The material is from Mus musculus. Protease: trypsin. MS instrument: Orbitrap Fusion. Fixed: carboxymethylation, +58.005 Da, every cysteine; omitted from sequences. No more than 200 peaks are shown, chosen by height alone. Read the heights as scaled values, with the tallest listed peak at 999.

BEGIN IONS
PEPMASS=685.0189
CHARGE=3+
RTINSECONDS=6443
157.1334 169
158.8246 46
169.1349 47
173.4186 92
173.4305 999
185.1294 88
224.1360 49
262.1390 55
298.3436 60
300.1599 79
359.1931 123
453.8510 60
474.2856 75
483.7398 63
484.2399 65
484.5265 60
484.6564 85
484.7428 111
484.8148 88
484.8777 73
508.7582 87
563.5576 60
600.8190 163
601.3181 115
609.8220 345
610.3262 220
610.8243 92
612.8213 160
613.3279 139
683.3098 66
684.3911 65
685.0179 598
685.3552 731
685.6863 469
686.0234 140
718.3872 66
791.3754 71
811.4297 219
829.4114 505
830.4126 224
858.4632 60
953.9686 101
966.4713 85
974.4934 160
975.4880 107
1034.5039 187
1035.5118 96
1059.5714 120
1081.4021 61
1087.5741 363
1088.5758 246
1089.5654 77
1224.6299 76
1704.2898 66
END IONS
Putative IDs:
1. RPIELSDYIHPVCLPDK (99%)
Mods: only the fixed ones
Monoisotopic mass: 2052.0350 Da
Precursor error: -0.1 ppm
Bonds covered: 7 of 16
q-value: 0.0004
Measured neutral mass: 2052.035 Da
Peak labels:
262.1390  y2
359.1931  y3
483.7398  y8++
484.2399  y8++ 13C
612.8213  b10++
613.3279  b10++ 13C
683.3098  internal-PVCLPD
685.0179  precursor+++
685.3552  precursor+++ 13C
685.6863  precursor+++ 13C2
686.0234  precursor+++ 13C3
811.4297  b7
829.4114  y7
830.4126  y7 13C
953.9686  b16++
966.4713  y8
974.4934  b8
975.4880  b8 13C
1087.5741  b9
1088.5758  b9 13C
1224.6299  b10